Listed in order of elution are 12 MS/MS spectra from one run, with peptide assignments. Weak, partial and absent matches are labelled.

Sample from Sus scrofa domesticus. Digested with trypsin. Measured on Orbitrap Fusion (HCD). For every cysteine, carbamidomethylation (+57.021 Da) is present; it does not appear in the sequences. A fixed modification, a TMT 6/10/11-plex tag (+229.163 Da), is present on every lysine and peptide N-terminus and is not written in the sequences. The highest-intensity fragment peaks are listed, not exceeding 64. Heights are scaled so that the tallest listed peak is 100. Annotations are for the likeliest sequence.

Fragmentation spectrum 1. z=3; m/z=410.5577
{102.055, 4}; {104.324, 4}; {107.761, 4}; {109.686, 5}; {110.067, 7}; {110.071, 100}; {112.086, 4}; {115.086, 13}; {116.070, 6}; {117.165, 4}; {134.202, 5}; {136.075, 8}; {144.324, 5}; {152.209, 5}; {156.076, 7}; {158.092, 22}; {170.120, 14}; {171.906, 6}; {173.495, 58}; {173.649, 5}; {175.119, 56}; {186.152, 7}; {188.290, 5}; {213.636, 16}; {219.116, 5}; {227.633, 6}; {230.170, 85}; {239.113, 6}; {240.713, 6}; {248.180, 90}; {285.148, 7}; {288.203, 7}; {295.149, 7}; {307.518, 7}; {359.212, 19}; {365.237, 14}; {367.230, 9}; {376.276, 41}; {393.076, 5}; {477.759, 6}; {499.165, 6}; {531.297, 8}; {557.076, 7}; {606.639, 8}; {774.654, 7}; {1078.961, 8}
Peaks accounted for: -
Call: no reliable match

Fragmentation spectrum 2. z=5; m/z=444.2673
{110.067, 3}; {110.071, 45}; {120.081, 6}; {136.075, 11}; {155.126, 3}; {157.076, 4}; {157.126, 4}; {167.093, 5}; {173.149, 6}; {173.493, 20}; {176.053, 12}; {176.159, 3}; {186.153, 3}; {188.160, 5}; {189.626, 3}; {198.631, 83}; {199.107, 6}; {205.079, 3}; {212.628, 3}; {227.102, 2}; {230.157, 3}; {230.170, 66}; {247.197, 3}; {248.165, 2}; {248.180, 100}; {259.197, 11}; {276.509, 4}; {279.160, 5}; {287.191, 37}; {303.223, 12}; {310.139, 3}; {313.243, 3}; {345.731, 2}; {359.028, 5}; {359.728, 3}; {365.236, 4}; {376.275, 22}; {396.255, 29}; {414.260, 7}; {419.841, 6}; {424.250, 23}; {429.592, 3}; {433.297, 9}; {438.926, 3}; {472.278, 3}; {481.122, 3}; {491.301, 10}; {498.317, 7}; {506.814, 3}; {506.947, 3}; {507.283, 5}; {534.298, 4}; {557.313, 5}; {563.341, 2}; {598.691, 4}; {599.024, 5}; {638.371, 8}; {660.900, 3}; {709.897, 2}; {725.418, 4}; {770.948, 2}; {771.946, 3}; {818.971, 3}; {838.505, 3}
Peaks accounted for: -
Call: unidentified

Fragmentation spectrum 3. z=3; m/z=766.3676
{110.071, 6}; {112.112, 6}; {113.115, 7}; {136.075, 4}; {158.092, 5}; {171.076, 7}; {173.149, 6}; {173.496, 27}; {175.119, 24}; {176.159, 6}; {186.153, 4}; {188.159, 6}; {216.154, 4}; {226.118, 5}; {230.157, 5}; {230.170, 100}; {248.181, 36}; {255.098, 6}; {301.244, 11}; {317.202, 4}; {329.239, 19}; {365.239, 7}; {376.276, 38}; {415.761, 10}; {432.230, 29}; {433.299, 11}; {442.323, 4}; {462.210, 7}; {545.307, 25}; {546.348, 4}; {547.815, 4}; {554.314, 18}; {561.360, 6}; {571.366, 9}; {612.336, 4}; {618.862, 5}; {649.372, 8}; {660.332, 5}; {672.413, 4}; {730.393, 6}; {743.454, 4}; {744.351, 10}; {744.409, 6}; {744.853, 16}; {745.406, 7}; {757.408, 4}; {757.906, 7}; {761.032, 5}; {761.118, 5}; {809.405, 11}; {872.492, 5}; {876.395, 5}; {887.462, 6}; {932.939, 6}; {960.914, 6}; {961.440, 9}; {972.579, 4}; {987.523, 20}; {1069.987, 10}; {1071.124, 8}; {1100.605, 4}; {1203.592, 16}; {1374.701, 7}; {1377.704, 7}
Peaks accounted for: -
Call: none found

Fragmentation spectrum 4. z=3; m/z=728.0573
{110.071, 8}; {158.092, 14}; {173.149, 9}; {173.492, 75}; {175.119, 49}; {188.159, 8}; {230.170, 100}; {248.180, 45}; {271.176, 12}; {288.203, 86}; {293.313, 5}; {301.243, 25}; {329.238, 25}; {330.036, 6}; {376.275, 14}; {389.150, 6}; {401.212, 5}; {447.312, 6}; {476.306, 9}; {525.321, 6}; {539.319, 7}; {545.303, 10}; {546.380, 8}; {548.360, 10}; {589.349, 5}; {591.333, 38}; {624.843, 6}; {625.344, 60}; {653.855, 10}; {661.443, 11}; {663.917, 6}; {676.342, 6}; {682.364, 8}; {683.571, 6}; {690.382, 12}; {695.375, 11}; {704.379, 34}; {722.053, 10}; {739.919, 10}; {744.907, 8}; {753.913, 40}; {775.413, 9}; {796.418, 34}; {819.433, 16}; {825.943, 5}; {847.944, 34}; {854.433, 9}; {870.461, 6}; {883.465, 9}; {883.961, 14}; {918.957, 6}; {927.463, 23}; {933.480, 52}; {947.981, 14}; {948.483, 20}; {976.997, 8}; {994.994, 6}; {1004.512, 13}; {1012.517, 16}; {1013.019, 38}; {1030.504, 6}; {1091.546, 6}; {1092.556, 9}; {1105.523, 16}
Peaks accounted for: tag ion = 230.170, y(2) = 288.203, y(1) = 175.119, b(11)^2 = 753.913, b(15)^2+i = 948.483, b(12)^2 = 819.433, b(13)^2 = 883.961, y(1)-NH3 = 158.092, b(15)^2 = 947.981, y(2)-NH3 = 271.176, y(5) = 545.303, precursor-H2O^3 = 722.053, b(5) = 854.433, immonium H = 110.071, b(11)-H2O^2 = 744.907, y(6) = 676.342, int(MEAG) = 389.150
Call: REHDSQIVQIAMEAGLR
Chance of being right: 50%
Other contenders: none in contention

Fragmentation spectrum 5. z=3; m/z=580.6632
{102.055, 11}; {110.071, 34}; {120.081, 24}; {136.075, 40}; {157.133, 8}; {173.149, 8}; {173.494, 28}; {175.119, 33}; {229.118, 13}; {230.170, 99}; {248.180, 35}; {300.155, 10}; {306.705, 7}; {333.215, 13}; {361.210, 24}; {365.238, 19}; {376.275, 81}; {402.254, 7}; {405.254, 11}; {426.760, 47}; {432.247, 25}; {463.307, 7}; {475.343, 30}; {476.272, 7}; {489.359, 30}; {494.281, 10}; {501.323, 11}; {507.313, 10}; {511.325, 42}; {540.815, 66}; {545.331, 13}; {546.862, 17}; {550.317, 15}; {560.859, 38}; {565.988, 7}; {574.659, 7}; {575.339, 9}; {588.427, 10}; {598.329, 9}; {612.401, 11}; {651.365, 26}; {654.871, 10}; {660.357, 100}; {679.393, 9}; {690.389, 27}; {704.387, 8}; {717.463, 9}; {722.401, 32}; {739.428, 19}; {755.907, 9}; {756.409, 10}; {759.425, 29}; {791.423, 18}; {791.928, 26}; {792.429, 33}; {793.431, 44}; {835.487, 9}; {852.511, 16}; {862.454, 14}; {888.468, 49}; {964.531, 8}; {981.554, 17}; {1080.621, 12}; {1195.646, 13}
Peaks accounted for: -
Call: unassigned

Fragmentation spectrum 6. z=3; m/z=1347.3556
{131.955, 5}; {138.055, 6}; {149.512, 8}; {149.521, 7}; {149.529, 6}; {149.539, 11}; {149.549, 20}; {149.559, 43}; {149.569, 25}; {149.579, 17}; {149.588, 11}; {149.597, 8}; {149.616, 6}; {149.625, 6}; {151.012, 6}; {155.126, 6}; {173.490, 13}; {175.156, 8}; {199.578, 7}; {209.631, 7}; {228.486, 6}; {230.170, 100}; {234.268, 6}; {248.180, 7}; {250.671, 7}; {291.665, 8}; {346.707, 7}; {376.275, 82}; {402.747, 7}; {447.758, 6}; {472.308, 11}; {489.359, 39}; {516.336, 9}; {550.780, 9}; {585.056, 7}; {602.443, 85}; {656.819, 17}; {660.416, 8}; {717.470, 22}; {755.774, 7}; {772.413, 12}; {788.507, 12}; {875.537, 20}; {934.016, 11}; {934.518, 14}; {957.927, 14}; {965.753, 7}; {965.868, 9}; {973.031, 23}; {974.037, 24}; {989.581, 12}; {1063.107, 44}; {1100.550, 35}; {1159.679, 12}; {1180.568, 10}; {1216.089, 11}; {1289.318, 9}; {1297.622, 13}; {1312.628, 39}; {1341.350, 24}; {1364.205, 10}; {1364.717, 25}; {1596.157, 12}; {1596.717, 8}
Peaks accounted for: -
Call: none found

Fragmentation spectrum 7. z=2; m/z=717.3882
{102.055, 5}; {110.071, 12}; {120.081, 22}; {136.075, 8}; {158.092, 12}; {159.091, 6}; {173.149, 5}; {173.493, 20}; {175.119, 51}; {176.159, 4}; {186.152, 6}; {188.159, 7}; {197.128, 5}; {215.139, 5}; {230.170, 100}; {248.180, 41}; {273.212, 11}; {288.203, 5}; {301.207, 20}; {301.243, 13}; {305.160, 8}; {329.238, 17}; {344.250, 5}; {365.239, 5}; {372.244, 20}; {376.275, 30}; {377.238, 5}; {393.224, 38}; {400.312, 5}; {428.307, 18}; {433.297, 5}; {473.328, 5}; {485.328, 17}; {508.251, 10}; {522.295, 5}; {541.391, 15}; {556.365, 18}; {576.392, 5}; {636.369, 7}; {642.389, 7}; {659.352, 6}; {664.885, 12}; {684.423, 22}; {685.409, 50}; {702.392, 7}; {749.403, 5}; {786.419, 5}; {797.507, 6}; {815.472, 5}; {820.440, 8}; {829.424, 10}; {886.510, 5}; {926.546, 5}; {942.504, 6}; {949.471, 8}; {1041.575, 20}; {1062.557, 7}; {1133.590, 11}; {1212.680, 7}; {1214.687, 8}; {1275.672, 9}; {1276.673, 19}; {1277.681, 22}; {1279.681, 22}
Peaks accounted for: -
Call: no reliable match
Seems to contain ions of: AALAQLEDAFR (2+, m/z 717.40): y(1) = 175.119, b(2) = 372.244, y(3) = 393.224, b(3) = 485.328, y(4) = 508.251, b(4) = 556.365, b(5) = 684.423, b(6) = 797.507, b(7) = 926.546, y(8) = 949.471, b(8) = 1041.575, y(9) = 1062.557, y(10) = 1133.590

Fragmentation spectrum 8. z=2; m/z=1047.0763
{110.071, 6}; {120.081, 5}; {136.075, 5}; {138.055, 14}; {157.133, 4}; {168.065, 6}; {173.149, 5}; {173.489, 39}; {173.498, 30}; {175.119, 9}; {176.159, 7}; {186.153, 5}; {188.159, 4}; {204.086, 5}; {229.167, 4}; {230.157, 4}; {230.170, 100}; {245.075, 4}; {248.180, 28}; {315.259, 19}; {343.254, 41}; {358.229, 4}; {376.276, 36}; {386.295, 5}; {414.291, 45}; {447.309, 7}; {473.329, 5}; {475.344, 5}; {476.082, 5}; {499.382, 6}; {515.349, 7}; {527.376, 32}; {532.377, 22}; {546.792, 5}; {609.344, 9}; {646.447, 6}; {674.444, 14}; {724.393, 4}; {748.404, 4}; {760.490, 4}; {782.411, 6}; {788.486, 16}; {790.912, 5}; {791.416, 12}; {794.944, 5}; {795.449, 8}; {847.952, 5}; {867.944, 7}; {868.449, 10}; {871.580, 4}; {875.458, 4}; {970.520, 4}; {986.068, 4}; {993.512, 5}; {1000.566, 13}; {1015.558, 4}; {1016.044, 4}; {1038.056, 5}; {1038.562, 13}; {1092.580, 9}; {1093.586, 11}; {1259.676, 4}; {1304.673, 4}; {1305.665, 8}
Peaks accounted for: -
Call: no confident match

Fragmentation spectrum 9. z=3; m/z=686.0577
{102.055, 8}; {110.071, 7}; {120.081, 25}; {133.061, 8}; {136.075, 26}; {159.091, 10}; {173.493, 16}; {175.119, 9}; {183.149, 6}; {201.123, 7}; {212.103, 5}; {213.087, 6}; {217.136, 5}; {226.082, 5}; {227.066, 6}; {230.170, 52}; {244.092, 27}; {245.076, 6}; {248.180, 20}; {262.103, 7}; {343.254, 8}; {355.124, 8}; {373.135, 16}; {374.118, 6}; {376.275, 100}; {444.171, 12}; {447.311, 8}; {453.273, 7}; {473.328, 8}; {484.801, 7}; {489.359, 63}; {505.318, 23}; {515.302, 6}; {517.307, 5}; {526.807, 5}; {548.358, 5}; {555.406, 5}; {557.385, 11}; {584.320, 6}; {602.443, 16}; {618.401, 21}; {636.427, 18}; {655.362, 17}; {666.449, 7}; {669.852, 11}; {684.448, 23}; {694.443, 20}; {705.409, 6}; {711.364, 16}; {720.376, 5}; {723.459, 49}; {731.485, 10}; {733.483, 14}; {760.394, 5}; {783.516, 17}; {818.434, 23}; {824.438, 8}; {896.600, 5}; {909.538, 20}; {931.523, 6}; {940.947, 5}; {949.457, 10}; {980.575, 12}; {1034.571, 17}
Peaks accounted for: -
Call: none found

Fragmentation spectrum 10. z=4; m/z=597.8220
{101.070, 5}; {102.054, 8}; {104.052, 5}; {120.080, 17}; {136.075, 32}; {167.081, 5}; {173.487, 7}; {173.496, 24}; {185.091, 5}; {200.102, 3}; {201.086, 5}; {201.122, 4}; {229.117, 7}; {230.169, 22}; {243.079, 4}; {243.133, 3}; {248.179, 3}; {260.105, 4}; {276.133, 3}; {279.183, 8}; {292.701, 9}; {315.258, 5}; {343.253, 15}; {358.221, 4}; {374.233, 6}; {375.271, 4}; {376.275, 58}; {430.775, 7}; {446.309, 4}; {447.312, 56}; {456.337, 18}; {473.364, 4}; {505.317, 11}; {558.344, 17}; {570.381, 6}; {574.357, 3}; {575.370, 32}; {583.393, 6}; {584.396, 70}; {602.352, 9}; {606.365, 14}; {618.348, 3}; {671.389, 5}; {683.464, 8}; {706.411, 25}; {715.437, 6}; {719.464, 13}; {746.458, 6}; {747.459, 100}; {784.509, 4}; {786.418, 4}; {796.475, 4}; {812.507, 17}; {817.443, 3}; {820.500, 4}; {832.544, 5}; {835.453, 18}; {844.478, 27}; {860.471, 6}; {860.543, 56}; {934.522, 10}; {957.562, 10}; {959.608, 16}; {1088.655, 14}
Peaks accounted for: -
Call: no reliable match
Seems to contain ions of: IIQYIVEMQAK (3+, m/z 598.69): y(1) = 376.275, y(2) = 447.312, b(2) = 456.337, y(3) = 575.370, b(3) = 584.396, y(4) = 706.411, b(4) = 747.459, y(5) = 835.453, b(5) = 860.543, y(6) = 934.522, b(6) = 959.608, b(7) = 1088.655

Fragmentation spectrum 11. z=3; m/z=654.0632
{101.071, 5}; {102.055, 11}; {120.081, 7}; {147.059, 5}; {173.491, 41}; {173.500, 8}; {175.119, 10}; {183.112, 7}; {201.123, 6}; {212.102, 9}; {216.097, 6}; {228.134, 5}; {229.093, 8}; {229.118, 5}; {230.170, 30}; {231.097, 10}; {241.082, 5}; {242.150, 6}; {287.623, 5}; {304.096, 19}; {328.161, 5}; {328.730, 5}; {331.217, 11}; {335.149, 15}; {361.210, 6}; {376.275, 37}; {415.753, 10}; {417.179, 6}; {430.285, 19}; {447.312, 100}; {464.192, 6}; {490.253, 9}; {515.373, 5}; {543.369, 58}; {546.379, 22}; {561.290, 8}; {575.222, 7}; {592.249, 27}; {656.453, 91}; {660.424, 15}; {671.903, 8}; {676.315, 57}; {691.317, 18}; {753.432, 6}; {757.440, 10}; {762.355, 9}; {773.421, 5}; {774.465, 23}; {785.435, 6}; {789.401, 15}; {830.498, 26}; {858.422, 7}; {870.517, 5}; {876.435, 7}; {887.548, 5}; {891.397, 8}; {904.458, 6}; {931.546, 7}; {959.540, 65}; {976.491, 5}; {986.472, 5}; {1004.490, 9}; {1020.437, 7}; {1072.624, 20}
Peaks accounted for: b(4) = 656.453, b(3) = 543.369, y(1) = 376.275, tag ion = 230.170, b(2) = 430.285, immonium E = 102.055, y(11)-NH3^2 = 757.440, immonium F = 120.081, a(3) = 515.373
Call: LSLIFSHMLAELK
Chance of being right: 15%
Other contenders: LSLIFSHMLAEIK (15%); ADSRESLKPAAK (10%)

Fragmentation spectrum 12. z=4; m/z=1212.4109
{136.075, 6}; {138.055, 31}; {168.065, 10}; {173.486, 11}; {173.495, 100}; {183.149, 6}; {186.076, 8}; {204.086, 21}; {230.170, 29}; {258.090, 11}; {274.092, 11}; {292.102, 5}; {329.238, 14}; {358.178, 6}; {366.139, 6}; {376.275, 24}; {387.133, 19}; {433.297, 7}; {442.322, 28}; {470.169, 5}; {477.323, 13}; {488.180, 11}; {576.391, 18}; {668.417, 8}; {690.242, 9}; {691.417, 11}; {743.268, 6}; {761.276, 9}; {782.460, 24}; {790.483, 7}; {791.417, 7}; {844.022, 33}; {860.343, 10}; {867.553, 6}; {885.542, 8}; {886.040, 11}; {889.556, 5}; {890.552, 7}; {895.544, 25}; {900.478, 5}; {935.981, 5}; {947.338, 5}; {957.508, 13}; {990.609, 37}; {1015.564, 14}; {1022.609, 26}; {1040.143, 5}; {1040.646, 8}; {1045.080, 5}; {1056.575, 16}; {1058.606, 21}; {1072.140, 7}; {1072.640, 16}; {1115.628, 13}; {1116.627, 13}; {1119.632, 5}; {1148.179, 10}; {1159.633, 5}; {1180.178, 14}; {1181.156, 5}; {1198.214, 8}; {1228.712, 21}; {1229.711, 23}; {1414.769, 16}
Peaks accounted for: -
Call: no confident match
Seems to contain ions of: VLPENIYGIGEPCETSDAVLVSEVPLM[+15.9949]PTKLEVVDVTK (4+, m/z 1211.91): y(1) = 376.275, b(2) = 442.322, y(2) = 477.323, y(3) = 576.391, b(4) = 668.417, y(4) = 691.417, b(5) = 782.460, y(5) = 790.483, y(6) = 889.556, b(6) = 895.544, b(7) = 1058.606, b(8) = 1115.628, b(9) = 1228.712, b(11) = 1414.769